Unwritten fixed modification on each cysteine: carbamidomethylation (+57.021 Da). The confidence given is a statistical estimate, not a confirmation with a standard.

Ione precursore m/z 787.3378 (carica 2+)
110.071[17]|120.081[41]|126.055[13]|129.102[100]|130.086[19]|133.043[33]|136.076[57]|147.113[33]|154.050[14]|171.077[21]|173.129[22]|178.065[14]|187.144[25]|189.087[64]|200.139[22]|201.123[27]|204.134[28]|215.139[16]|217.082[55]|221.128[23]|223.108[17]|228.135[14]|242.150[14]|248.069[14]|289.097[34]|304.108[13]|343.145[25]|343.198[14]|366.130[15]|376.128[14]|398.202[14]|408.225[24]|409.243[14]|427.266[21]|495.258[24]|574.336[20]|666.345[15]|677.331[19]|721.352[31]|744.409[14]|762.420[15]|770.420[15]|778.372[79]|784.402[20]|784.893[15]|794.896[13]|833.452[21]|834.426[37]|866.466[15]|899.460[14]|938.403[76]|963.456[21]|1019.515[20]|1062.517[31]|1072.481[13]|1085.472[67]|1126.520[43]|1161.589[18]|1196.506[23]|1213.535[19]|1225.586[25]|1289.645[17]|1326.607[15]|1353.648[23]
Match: LSCQFCGPESGFGK (0.90)
Chemical formula: C67H100N18O22S2
Share of listed intensity explained: 41%
Cleavages seen: 10 of 13
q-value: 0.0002
Annotated peaks:
110.071[17] unassigned|120.081[41] immonium F|126.055[13] unassigned|129.102[100] y1-H2O|130.086[19] y1-NH3|133.043[33] immonium C(cam)|136.076[57] unassigned|147.113[33] y1|154.050[14] unassigned|171.077[21] unassigned|173.129[22] a2|178.065[14] unassigned|187.144[25] unassigned|189.087[64] unassigned|200.139[22] unassigned|201.123[27] b2|204.134[28] y2|215.139[16] unassigned|217.082[55] unassigned|221.128[23] unassigned|223.108[17] unassigned|228.135[14] unassigned|242.150[14] unassigned|248.069[14] unassigned|289.097[34] unassigned|304.108[13] unassigned|343.145[25] b3-H2O|343.198[14] unassigned|366.130[15] unassigned|376.128[14] internal SCQ|398.202[14] unassigned|408.225[24] y4|409.243[14] unassigned|427.266[21] unassigned|495.258[24] y5|574.336[20] unassigned|666.345[15] unassigned|677.331[19] unassigned|721.352[31] y7|744.409[14] unassigned|762.420[15] unassigned|770.420[15] unassigned|778.372[79] y8|784.402[20] unassigned|784.893[15] unassigned|794.896[13] unassigned|833.452[21] unassigned|834.426[37] unassigned|866.466[15] unassigned|899.460[14] unassigned|938.403[76] y9|963.456[21] unassigned|1019.515[20] unassigned|1062.517[31] unassigned|1072.481[13] unassigned|1085.472[67] y10|1126.520[43] unassigned|1161.589[18] unassigned|1196.506[23] y11-NH3|1213.535[19] y11|1225.586[25] unassigned|1289.645[17] unassigned|1326.607[15] unassigned|1353.648[23] unassigned

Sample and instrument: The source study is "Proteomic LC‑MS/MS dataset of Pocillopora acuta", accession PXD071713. Sample organism: Pocillopora acuta. The sample: material: whole larvae (pool of 10); time: planula larva. Enzyme used for proteolysis: trypsin. How were the spectra acquired? On Q Exactive HF, using HCD.